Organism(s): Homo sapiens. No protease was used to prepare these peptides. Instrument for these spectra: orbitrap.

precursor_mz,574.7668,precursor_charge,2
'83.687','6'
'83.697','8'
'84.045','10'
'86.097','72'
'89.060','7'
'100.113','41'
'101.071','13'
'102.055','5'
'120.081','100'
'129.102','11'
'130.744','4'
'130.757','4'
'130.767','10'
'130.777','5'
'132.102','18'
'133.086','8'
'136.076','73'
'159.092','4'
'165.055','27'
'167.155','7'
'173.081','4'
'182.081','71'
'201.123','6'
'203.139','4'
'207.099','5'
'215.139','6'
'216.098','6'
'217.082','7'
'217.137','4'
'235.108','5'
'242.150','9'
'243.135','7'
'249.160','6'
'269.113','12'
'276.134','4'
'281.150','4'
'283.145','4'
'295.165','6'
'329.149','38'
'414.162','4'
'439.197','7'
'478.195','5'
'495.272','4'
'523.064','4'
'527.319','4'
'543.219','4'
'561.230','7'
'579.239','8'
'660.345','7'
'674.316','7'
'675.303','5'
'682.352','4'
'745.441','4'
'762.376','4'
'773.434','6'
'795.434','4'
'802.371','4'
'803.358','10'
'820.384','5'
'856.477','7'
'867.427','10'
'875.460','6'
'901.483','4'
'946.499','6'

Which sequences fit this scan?
FSENTLQFY [high]

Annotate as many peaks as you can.
84.05,imm E-H2O
86.10,imm L/I
101.07,imm Q
102.06,imm E
120.08,imm F
136.08,imm Y
182.08,y1+
215.14,int TL
216.10,int NT
217.08,int SE
235.11,b2+
242.15,int LQ
276.13,int QF
329.15,y2+
439.20,y3-H2O+
478.20,b4+
561.23,b5-H2O+
579.24,b5+
674.32,b6-H2O+
675.30,b6-NH3+
802.37,b7-H2O+
803.36,b7-NH3+
820.38,b7+

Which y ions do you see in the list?
y1 and y2.